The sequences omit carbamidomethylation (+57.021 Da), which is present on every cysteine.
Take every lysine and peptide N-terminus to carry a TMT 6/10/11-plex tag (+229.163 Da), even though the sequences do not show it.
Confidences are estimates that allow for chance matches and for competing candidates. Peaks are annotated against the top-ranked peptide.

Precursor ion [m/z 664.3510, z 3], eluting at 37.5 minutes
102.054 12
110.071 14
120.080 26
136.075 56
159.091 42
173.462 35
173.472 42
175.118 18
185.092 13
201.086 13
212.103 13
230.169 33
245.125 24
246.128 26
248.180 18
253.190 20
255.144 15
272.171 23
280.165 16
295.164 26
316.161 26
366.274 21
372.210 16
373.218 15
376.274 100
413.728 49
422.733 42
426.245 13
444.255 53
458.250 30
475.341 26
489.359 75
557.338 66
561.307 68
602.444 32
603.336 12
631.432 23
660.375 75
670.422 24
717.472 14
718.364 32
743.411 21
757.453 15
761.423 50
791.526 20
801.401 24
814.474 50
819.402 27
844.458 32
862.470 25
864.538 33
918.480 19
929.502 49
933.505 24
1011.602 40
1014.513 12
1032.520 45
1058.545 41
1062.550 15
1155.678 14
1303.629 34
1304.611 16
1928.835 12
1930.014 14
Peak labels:
m/z 175.118: y1
m/z 272.171: y2
m/z 373.218: y3
m/z 444.255: y4
m/z 557.338: y5
m/z 670.422: y6
m/z 757.453: y7
m/z 814.474: y8
m/z 929.502: y9
m/z 1058.545: y10
m/z 561.307: b3
m/z 660.375: b4
m/z 761.423: b5
m/z 862.470: b6
m/z 933.505: b7
m/z 1062.550: b8
m/z 255.144: y2-NH3
m/z 426.245: y4-H2O
m/z 743.411: b5-H2O
m/z 844.458: b6-H2O
m/z 1303.629: b11-H2O
m/z 102.054: imm(E)
m/z 230.169: cleaved tag
Suggested sequence: TTEVTTAEDGSLIATPR [near certain, 99%]
Monoisotopic mass: 1990.0422 Da; Precursor error: -5.5 ppm; Matched intensity: 40%; Backbone bonds with an ion: 14 of 16; Source protein: inositol-3-phosphate synthase (CTHT_0052500, G0SDP4); Location: 63-79; Species: Chaetomium thermophilum; Neutral mass: 1990.031 Da; Order not fixed by the main ion series: T1-E3

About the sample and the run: Sample from Thermochaetoides thermophila. Conditions of this sample: strain: CGMCC 3.17990; material: mycelium; medium: CCM medium; time: 3 days growth; temperature: 30, 50 and 55 °C mixed in one TMT set; fraction: 6. enzyme=trypsin. Spectra from Q Exactive Plus, fragmentation method HCD.